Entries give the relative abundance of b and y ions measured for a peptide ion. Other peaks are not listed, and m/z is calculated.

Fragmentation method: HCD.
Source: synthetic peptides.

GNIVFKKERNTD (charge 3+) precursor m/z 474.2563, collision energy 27
134.0448: 300 "y1+"
172.0717: 3100 "b2+"
285.1557: 800 "b3+"
381.6907: 300 "y6++"
384.2242: 100 "b4+"
445.7382: 1200 "y7++"
505.2365: 200 "y4+"
519.2723: 5497 "y8++"
568.8066: 9999 "y9++"
625.3486: 5898 "y10++"
634.2791: 800 "y5+"
682.3701: 100 "y11++"
762.3741: 900 "y6+"
890.4690: 300 "y7+"
1037.5375: 100 "y8+"

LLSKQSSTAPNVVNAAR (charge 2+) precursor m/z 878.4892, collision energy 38
175.1190: 1899 "y1+"
227.1754: 2300 "b2+"
246.1561: 500 "y2+"
314.2074: 600 "b3+"
317.1932: 700 "y3+"
420.7379: 200 "y8++"
431.2361: 1800 "y4+"
442.3024: 200 "b4+"
530.3045: 1500 "y5+"
570.3610: 1899 "b5+"
629.3729: 600 "y6+"
657.3930: 500 "b6+"
721.8892: 400 "y14++"
743.4158: 500 "y7+"
744.4250: 100 "b7+"
765.4052: 300 "y15++"
840.4686: 9901 "y8+"
911.5057: 4599 "y9+"
916.5098: 100 "b9+"
1012.5534: 3401 "y10+"
1013.5626: 1200 "b10+"
1099.5854: 5000 "y11+"
1186.6174: 9999 "y12+"
1314.6760: 5200 "y13+"
1442.7710: 200 "y14+"
1529.8031: 700 "y15+"

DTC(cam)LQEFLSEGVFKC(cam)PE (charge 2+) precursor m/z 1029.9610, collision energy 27
148.0604: 300 "y1+"
217.0819: 300 "b2+"
245.1132: 9999 "y2+"
377.1125: 1999 "b3+"
405.1439: 5297 "y3+"
490.1966: 1300 "b4+"
533.2388: 3200 "y4+"
618.2552: 900 "b5+"
680.3073: 2700 "y5+"
721.3370: 300 "y12++"
747.2978: 1899 "b6+"
779.3756: 500 "y6+"
785.3663: 200 "y13++"
836.3971: 2099 "y7+"
894.3662: 1899 "b7+"
907.9080: 200 "b15++"
965.4397: 900 "y8+"
1007.4503: 1899 "b8+"
1052.4717: 3100 "y9+"
1094.4823: 400 "b9+"
1165.5558: 1300 "y10+"
1280.5464: 400 "b11+"
1312.6241: 1000 "y11+"
1379.6147: 500 "b12+"
1441.6667: 500 "y12+"
1569.7253: 200 "y13+"

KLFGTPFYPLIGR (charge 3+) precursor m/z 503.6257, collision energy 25
232.1404: 300 "y2+"
278.1843: 5297 "y5++"
322.6920: 400 "b6++"
345.2245: 1200 "y3+"
359.7159: 900 "y6++"
396.2262: 200 "b7++"
458.3085: 1300 "y4+"
477.7578: 200 "b8++"
481.7766: 300 "y8++"
526.2842: 100 "b9++"
547.3239: 1100 "b5+"
555.3613: 9999 "y5+"
644.3766: 400 "b6+"
718.4246: 1000 "y6+"
791.4450: 5400 "b7+"
865.4930: 100 "y7+"
954.5084: 1899 "b8+"

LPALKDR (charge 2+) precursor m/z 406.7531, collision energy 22
175.1190: 300 "y1+"
211.1441: 500 "b2+"
282.1812: 300 "b3+"
290.1459: 100 "y2+"
301.6847: 500 "y5++"
350.2110: 9999 "y6++"
395.2653: 100 "b4+"
418.2408: 400 "y3+"
531.3250: 500 "y4+"
602.3621: 1700 "y5+"
638.3872: 100 "b6+"
699.4148: 900 "y6+"

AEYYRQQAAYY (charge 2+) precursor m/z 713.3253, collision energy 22
182.0812: 1300 "y1+"
201.0870: 600 "b2+"
345.1445: 5000 "y2+"
364.1503: 400 "b3+"
416.1816: 500 "y3+"
470.2196: 400 "b7++"
487.2187: 200 "y4+"
505.7382: 2099 "b8++"
541.2567: 3601 "b9++"
613.2855: 500 "y9++"
622.7884: 2199 "b10++"
683.3148: 300 "b5+"
811.3734: 300 "b6+"
899.4370: 400 "y7+"
939.4319: 1100 "b7+"
1010.4690: 1899 "b8+"
1062.5004: 500 "y8+"
1081.5061: 9999 "b9+"
1225.5636: 700 "y9+"
1244.5695: 1600 "b10+"

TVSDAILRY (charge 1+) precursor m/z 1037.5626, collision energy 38
201.1234: 4724 "b2+"
288.1554: 439 "b3+"
338.1823: 1318 "y2+"
403.1823: 2746 "b4+"
451.2664: 879 "y3+"
474.2195: 4174 "b5+"
587.3035: 989 "b6+"
635.3875: 9999 "y5+"
750.4145: 439 "y6+"
856.4887: 1428 "b8+"

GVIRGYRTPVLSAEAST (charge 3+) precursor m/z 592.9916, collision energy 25
120.0655: 1999 "y1+"
207.0975: 1400 "y2+"
550.3222: 200 "b10++"
606.8642: 400 "b11++"
650.3802: 500 "b12++"
685.8988: 1500 "b13++"
750.4201: 6000 "b14++"
785.9387: 9999 "b15++"
829.4547: 4799 "b16++"

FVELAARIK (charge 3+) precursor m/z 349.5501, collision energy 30
147.1128: 1700 "y1+"
244.1712: 300 "y4++"
247.1441: 900 "b2+"
260.1969: 300 "y2+"
279.6897: 1500 "y5++"
336.2318: 1500 "y6++"
400.7531: 600 "y7++"
416.2980: 800 "y3+"
450.2873: 400 "y8++"
487.3351: 3899 "y4+"
558.3722: 9999 "y5+"
671.4563: 5600 "y6+"
800.4988: 1600 "y7+"

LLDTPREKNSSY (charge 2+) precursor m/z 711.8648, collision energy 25
182.0812: 1000 "y1+"
227.1754: 4499 "b2+"
269.1132: 1100 "y2+"
342.2024: 3100 "b3+"
356.1452: 700 "y3+"
443.2500: 2099 "b4+"
470.1881: 700 "y4+"
477.2744: 500 "b8++"
490.7434: 700 "y8++"
534.2958: 2099 "b9++"
541.2673: 9999 "y9++"
577.8118: 3601 "b10++"
598.7808: 5297 "y10++"
621.3279: 5600 "b11++"
655.3228: 4899 "y11++"
696.4039: 600 "b6+"
727.3257: 300 "y6+"
825.4465: 700 "b7+"
883.4268: 200 "y7+"
953.5414: 2800 "b8+"
980.4796: 6098 "y8+"
1067.5844: 1899 "b9+"
1081.5272: 1999 "y9+"
1154.6165: 700 "b10+"
1196.5542: 8100 "y10+"
1309.6383: 700 "y11+"

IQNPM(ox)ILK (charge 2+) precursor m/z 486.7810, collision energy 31
147.1128: 1300 "y1+"
242.1499: 6000 "b2+"
260.1969: 1000 "y2+"
309.1882: 1000 "y5++"
356.1928: 900 "b3+"
373.2809: 1000 "y3+"
430.2390: 300 "y7++"
520.3163: 700 "y4+"
600.2810: 400 "b5+"
617.3691: 7299 "y5+"
731.4120: 9999 "y6+"
859.4706: 2500 "y7+"